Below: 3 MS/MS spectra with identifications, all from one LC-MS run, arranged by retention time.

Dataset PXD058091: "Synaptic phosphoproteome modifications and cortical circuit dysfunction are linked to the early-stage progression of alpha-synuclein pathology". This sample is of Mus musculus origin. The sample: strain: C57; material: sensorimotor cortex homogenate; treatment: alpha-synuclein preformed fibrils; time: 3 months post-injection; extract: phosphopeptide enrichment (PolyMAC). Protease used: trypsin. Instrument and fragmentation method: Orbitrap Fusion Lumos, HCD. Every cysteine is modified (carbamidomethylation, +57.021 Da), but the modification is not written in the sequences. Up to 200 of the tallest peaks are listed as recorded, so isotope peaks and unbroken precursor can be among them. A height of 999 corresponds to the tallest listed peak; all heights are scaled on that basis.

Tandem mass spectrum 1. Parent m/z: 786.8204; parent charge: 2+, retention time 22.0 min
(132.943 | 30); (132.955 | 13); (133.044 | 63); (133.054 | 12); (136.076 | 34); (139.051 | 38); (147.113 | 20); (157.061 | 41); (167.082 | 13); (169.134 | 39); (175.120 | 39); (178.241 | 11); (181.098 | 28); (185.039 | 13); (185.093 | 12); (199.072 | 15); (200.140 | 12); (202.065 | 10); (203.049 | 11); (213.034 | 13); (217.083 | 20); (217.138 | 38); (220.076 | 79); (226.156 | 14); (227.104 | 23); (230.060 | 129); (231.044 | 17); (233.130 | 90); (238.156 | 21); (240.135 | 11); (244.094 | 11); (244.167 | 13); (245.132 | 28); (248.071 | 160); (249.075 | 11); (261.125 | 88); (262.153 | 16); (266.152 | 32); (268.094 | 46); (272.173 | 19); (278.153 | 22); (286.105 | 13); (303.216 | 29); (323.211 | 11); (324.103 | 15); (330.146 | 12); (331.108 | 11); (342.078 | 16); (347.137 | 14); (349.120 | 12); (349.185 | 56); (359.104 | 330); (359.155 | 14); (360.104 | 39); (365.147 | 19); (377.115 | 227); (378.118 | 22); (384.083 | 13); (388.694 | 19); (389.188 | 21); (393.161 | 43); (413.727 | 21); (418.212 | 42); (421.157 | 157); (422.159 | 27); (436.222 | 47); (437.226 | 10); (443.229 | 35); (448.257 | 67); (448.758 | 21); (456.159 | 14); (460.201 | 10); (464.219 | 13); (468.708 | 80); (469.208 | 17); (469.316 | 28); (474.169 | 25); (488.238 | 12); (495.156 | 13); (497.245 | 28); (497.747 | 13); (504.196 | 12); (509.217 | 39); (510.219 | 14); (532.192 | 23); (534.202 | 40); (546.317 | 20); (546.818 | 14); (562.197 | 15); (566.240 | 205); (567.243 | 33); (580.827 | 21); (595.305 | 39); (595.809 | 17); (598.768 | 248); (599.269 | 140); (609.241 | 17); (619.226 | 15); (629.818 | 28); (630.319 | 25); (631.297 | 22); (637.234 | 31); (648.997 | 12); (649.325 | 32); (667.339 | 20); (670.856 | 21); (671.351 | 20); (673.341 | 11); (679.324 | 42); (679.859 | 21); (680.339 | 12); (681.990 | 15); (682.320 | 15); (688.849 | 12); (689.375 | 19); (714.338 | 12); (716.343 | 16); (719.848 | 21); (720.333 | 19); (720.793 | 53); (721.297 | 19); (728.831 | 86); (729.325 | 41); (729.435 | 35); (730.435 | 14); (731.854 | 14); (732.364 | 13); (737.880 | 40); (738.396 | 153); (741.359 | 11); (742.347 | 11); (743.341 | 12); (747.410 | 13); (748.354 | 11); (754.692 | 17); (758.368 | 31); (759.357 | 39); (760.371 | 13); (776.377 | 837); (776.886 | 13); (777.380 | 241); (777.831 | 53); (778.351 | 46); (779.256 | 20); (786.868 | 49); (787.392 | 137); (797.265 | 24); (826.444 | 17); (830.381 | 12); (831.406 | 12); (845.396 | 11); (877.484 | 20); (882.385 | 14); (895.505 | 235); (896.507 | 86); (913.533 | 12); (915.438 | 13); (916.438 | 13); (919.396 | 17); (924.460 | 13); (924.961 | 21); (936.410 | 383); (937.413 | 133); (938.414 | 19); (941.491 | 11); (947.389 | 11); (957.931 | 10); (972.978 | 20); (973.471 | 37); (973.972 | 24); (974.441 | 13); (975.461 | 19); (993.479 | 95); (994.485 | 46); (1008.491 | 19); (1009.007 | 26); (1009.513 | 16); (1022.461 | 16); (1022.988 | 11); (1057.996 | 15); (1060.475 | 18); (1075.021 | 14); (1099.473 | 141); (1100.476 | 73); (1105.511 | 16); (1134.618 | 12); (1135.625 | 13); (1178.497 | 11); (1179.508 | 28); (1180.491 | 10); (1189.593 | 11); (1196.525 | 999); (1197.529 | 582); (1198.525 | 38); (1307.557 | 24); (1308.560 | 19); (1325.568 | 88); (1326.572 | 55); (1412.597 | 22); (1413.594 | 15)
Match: CSEPYCPLGCSSR [very strong, 99%]
Modifications: only the fixed ones | Theoretical neutral mass: 1571.6167 Da | Protein match: Tenascin-R (Tnr, Q8BYI9) | Residues: 199-211 | Peptide ends: one end was not made by the enzyme
Fragment assignments: 133.044 a_1 | 136.076 imm Y | 175.120 y_1 | 199.072 internal SE-H2O | 217.083 internal SE | 220.076 a_2 | 227.104 internal EP | 230.060 b_2-H2O | 233.130 internal PY-CO | 248.071 b_2 | 249.075 b_2 13C | 261.125 internal PY | 262.153 y_2 | 324.103 internal YC | 349.120 a_3 | 349.185 y_3 | 359.104 b_3-H2O | 360.104 b_3-H2O 13C | 377.115 b_3 | 378.118 b_3 13C | 388.694 y_7++ | 421.157 internal PYC | 422.159 internal PYC 13C | 456.159 b_4-H2O | 468.708 y_8++ | 469.208 y_8++ 13C | 474.169 b_4 | 509.217 y_4 | 510.219 y_4 13C | 566.240 y_5 | 567.243 y_5 13C | 598.768 y_10++ | 599.269 y_10++ 13C | 609.241 a_5 | 619.226 b_5-H2O | 631.297 internal PYCPL | 637.234 b_5 | 679.324 y_6 | 758.368 y_7-H2O | 759.357 y_7-NH3 | 776.377 y_7 | 777.380 y_7 13C | 779.256 b_6-H2O | 797.265 b_6 | 936.410 y_8 | 937.413 y_8 13C | 938.414 y_8 13C2 | 1099.473 y_9 | 1100.476 y_9 13C | 1179.508 y_10-NH3 | 1196.525 y_10 | 1197.529 y_10 13C | 1198.525 y_10 13C2 | 1307.557 y_11-H2O | 1308.560 y_11-H2O 13C | 1325.568 y_11 | 1326.572 y_11 13C | 1412.597 y_12 | 1413.594 y_12 13C

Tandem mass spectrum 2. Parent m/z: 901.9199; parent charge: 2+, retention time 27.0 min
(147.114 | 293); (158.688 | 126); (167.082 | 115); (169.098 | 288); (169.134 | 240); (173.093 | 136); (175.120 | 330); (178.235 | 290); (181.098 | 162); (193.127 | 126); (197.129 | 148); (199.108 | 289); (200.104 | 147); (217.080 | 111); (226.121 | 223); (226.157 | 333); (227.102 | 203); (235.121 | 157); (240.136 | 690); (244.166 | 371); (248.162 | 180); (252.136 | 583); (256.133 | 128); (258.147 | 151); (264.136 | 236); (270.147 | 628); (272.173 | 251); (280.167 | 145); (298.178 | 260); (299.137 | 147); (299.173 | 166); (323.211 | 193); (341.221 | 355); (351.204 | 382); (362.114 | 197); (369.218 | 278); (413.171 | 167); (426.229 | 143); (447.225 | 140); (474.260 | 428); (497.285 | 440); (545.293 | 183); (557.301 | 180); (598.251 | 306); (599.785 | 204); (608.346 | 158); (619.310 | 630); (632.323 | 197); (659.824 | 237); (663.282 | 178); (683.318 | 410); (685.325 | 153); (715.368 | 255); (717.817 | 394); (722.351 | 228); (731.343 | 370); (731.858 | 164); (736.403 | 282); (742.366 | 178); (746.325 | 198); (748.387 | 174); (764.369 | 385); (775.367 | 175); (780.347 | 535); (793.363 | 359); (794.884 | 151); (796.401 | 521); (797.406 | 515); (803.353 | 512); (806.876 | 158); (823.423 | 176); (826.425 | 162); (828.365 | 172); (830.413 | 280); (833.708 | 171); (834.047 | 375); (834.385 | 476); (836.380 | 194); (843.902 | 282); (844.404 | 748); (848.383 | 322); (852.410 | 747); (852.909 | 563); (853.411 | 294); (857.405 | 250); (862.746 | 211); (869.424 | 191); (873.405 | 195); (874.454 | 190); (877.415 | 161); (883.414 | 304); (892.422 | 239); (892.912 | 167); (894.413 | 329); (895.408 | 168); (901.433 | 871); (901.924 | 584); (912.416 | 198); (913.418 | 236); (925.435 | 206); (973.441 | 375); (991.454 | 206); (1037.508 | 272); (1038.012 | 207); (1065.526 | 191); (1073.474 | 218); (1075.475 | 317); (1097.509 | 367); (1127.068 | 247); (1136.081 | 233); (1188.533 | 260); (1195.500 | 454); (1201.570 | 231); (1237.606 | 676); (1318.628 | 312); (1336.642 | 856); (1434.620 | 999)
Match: APTVPAAPSS[Phospho]PDATSEPK [strong, 85%]; else APTVPAAPS[Phospho]SPDATSEPK [very weak, 5%]
Modifications: phosphorylation on S10 | Theoretical neutral mass: 1801.8135 Da | Protein match: Cell cycle exit and neuronal differentiation protein 1 (Cend1, Q9JKC6) | Residues: 81-98 | Peptide ends: one end was not made by the enzyme
Fragment assignments for the first candidate: 147.114 y_1 | 169.098 b_2 | 226.157 y_2-H2O | 240.136 internal PAA | 244.166 y_2 | 252.136 b_3-H2O | 270.147 b_3 | 280.167 internal PTV-H2O | 298.178 internal PTV | 341.221 a_4 | 351.204 b_4-H2O | 369.218 b_4 | 598.251 y_11++ | 608.346 b_7 | 632.323 y_6 | 717.817 y_14++ | 844.404 y_8 | 857.405 y_17-H2O++ | 892.912 prec-H2O++ | 901.924 prec++ | 913.418 y_9-H3PO4 | 1097.509 y_11-H3PO4 | 1195.500 y_11 | 1336.642 y_14-H3PO4 | 1434.620 y_14

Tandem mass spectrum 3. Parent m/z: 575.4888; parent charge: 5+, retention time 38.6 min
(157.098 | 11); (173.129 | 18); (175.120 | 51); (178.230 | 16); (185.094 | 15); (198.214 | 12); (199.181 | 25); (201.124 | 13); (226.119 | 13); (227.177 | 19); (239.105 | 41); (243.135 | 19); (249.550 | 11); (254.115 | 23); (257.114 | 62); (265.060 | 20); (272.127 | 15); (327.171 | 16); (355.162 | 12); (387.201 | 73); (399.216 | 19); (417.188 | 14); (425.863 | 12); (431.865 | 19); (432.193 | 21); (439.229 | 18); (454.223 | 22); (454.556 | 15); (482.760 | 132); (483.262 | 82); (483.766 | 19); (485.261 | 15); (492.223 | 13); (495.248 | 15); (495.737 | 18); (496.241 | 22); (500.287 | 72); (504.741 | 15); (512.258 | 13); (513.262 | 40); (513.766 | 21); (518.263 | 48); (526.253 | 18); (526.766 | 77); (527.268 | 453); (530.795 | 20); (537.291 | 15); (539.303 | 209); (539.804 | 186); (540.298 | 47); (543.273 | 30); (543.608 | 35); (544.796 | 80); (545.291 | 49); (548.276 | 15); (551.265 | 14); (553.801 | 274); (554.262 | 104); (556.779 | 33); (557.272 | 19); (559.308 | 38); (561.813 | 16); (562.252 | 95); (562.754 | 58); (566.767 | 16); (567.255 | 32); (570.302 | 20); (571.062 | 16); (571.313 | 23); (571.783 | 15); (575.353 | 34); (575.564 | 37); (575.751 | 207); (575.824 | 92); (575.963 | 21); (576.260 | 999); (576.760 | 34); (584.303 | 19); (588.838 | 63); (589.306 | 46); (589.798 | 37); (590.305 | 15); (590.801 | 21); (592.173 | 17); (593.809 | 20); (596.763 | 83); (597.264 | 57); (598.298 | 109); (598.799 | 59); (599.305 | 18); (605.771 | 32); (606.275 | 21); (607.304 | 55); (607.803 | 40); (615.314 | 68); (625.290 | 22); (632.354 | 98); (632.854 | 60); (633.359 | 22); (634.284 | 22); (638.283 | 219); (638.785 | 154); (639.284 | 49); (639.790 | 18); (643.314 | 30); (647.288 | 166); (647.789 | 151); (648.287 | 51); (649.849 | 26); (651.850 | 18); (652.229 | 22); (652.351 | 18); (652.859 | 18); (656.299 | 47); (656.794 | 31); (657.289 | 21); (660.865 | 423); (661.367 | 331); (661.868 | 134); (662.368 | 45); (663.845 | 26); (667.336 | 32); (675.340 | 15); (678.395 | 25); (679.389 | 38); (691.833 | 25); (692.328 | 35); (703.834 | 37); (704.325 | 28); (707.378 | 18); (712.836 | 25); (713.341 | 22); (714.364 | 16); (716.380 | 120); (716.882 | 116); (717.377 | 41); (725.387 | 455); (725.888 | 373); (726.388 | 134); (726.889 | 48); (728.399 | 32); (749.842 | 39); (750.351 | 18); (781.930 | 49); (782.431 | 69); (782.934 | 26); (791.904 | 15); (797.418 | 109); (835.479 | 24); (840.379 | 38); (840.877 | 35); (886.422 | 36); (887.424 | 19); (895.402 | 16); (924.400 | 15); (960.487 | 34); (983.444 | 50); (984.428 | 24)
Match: GRRN[Deamidated]SVGS[Phospho]LDSTIEGSVISSPRPHQR [strong, 90%]
Modifications: deamidation on N4 and phosphorylation on S8 | Theoretical neutral mass: 2872.3941 Da | Protein match: IQ motif and SEC7 domain-containing protein 2 (Iqsec2, Q5DU25) | Residues: 1144-1169
Fragment assignments: 157.098 internal VG | 173.129 internal IS-CO | 175.120 y_1 | 185.094 internal SP | 201.124 internal IS | 243.135 b_4++ | 254.115 internal SSP-H2O | 272.127 internal SSP | 482.760 y_8++ | 483.262 y_8++ 13C | 483.766 y_8++ 13C2 | 485.261 b_4 | 495.737 b_9-H2O++ | 496.241 b_9-H2O++ 13C | 504.741 b_9++ | 513.262 b_10-H3PO4++ | 513.766 b_10-H3PO4++ 13C | 530.795 y_9-NH3++ | 537.291 y_4 | 539.303 y_9++ | 539.804 y_9++ 13C | 556.779 b_11-H3PO4++ | 562.252 b_10++ | 562.754 b_10++ 13C | 588.838 y_10++ | 596.763 b_11-H2O++ | 597.264 b_11-H2O++ 13C | 605.771 b_11++ | 606.275 b_11++ 13C | 607.304 b_12-H3PO4++ | 607.803 b_12-H3PO4++ 13C | 632.354 y_11++ | 632.854 y_11++ 13C | 633.359 y_11++ 13C2 | 647.288 b_12-H2O++ | 647.789 b_12-H2O++ 13C | 648.287 b_12-H2O++ 13C2 | 656.299 b_12++ | 660.865 y_12++ | 661.367 y_12++ 13C | 661.868 y_12++ 13C2 | 662.368 y_12++ 13C3 | 663.845 b_13-H3PO4++ | 703.834 b_13-H2O++ | 704.325 b_13-NH3++ | 712.836 b_13++ | 713.341 b_13++ 13C | 716.380 y_13-H2O++ | 716.882 y_13-H2O++ 13C | 717.377 y_13-H2O++ 13C2 | 725.387 y_13++ | 725.888 y_13++ 13C | 726.388 y_13++ 13C2 | 726.889 y_13++ 13C3 | 781.930 y_14++ | 782.431 y_14++ 13C | 782.934 y_14++ 13C2 | 840.379 b_16-H2O++ | 840.877 b_16-H2O++ 13C